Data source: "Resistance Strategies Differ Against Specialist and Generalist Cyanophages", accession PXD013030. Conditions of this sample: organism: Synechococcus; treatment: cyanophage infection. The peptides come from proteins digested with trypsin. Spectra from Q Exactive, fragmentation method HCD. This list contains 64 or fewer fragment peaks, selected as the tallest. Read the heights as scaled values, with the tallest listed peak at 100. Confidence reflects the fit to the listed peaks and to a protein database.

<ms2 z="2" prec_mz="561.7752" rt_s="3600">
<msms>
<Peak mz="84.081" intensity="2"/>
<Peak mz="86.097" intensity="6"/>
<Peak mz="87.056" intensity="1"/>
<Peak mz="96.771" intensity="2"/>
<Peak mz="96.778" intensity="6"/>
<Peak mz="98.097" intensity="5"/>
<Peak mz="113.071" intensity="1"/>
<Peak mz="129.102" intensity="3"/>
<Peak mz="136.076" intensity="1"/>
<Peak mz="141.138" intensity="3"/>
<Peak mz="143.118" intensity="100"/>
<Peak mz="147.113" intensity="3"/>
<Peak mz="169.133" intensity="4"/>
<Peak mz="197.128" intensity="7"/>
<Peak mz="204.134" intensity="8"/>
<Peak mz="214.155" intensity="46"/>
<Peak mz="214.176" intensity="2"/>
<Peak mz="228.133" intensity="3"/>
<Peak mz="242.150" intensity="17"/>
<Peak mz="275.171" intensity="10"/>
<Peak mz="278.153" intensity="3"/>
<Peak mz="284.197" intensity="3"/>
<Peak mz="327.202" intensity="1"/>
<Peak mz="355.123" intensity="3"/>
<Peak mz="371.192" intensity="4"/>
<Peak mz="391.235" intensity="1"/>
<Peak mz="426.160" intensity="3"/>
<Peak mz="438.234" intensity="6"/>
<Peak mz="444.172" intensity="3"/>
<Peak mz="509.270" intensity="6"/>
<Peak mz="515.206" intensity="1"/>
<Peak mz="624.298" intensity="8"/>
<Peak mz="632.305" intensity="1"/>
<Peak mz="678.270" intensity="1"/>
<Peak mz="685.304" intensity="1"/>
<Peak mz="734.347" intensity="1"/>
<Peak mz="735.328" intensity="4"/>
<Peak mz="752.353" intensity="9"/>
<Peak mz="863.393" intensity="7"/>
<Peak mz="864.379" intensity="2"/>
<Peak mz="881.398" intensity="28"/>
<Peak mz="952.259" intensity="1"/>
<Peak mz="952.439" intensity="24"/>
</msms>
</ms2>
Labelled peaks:
y1 +K: 147.113
y2 +G: 204.134
y3 +A: 275.171
y4 +Y: 438.234
y5 +A: 509.270
y6 +D: 624.298
y7 +Q: 752.353
y8 +E: 881.398
y9 +A: 952.439
b2 +[+57.0215]-LA: 242.150
b3 +E: 371.192
y1-H2O: 129.102
y7-H2O: 734.347
y7-NH3: 735.328
y8-H2O: 863.393
y8-NH3: 864.379
a1: 143.118
a2: 214.155
int(AEQD): 444.172
imm(K-NH3): 84.081
imm(L/I): 86.097
imm(Y): 136.076
Best match: [+57.0215]-LAEQDAYAGK
Assignment confidence: favoured, 80%
Measured neutral mass: 1121.536 Da